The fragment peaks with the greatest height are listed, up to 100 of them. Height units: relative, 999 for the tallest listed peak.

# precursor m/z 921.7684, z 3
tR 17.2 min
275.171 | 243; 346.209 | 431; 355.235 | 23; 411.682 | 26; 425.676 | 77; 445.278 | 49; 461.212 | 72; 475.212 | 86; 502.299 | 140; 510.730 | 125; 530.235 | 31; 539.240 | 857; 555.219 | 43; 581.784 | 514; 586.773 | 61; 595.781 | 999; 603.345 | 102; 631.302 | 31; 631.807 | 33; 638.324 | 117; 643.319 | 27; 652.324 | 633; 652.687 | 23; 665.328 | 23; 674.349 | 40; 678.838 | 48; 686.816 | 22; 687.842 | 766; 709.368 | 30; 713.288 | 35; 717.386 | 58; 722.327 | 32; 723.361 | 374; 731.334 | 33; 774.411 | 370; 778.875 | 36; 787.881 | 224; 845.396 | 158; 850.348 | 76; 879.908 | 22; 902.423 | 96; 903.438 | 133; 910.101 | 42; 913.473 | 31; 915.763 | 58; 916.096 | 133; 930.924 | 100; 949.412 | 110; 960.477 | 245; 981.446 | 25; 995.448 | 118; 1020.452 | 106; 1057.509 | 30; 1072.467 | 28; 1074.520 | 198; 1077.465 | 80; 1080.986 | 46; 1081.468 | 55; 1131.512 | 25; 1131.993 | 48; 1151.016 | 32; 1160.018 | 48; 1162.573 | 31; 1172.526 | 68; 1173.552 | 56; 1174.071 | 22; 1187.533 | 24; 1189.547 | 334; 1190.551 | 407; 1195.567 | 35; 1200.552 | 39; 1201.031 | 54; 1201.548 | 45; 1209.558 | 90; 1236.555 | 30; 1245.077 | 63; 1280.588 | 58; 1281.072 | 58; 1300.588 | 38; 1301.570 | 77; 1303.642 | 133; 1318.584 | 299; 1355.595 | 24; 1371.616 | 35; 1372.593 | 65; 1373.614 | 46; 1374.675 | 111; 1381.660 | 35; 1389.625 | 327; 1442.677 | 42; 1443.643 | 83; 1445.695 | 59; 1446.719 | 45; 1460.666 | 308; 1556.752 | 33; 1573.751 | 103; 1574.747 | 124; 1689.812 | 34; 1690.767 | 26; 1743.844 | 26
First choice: GSGTDHGTHVAGIIAAEDNGEGNTGVAAGK - 0.99
Precursor mass error: -0.8 ppm; Intensity explained: 84%; Cleavages seen: 22 of 29; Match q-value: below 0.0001; Taxon: Myxococcus xanthus; Measured neutral mass: 2762.283 Da; Stretches of unproven order: G1-H6, G7-T8, G29-K30
Peak annotations: 275.17 (y(3)); 346.21 (y(4)); 355.24 (internal-AGII); 425.68 (b(9) 2+); 445.28 (y(5)); 475.21 (b(10) 2+); 502.30 (y(6)); 510.73 (b(11) 2+); 530.24 (b(12)-H2O 2+); 539.24 (b(12) 2+); 555.22 (b(6)); 586.77 (b(13)-H2O 2+); 595.78 (b(13) 2+); 603.35 (y(7)); 643.32 (b(14)-H2O 2+); 652.32 (b(14) 2+); 678.84 (b(15)-H2O 2+); 687.84 (b(15) 2+); 713.29 (b(8)); 717.39 (y(8)); 722.33 (y(16)-NH3 2+); 723.36 (b(16) 2+); 774.41 (y(9)); 778.88 (b(17)-H2O 2+); 787.88 (b(17) 2+); 845.40 (b(18) 2+); 850.35 (b(9)); 902.42 (b(19) 2+); 915.76 (parent-H2O 3+); 916.10 (parent-NH3 3+); 930.92 (b(20) 2+); 949.41 (b(10)); 960.48 (y(11)); 995.45 (b(21) 2+); 1020.45 (b(11)); 1072.47 (b(23)-NH3 2+); 1074.52 (y(12)); 1077.47 (b(12)); 1080.99 (b(23) 2+); 1131.51 (b(24) 2+); 1151.02 (b(25)-H2O 2+); 1160.02 (b(25) 2+); 1189.55 (y(13)); 1190.55 (b(13)); 1200.55 (b(26)-H2O 2+); 1201.03 (b(26)-NH3 2+); 1209.56 (b(26) 2+); 1236.56 (b(27)-NH3 2+); 1245.08 (b(27) 2+); 1280.59 (b(28) 2+); 1300.59 (y(14)-H2O); 1301.57 (y(14)-NH3); 1303.64 (b(14)); 1318.58 (y(14)); 1371.62 (y(15)-H2O); 1372.59 (y(15)-NH3); 1374.68 (b(15)); 1389.63 (y(15)); 1443.64 (y(16)-NH3); 1445.70 (b(16)); 1460.67 (y(16)); 1556.75 (b(17)-H2O); 1573.75 (y(17)); 1574.75 (b(17)); 1743.84 (y(19))

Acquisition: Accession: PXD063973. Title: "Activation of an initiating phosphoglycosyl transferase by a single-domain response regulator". The sample was obtained from Myxococcus xanthus DK 1622. Sample details: strain: DK1622 background; material: cells. The digestion used trypsin. Instrument: Orbitrap Exploris 480, HCD.